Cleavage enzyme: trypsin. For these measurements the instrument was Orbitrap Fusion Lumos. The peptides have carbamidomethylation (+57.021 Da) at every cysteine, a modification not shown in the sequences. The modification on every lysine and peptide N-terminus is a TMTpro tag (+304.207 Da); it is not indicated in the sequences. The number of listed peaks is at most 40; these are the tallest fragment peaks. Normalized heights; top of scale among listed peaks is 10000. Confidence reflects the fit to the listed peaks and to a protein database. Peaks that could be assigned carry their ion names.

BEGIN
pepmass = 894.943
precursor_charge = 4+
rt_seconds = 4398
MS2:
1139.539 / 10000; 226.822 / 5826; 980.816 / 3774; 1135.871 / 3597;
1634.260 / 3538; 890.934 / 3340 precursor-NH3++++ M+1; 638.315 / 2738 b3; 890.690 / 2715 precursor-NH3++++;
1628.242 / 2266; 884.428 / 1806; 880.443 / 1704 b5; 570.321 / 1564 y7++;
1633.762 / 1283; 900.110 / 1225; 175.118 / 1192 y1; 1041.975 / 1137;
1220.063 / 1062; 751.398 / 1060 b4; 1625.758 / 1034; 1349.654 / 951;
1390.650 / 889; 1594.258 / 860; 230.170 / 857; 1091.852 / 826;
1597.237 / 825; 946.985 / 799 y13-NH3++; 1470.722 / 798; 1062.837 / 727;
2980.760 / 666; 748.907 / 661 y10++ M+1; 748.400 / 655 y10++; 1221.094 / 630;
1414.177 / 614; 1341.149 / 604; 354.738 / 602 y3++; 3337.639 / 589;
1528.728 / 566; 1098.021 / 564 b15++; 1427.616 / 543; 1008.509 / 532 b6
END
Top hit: SMDLEQECEQLREELNETNSETKR (high)
Mods: only the fixed ones; Formula: C133[13C]14H244N38[15N]4O56S2; Theoretical neutral mass: 3575.7329 Da; Share of listed intensity explained: 28%; Cleavages seen: 9 of 23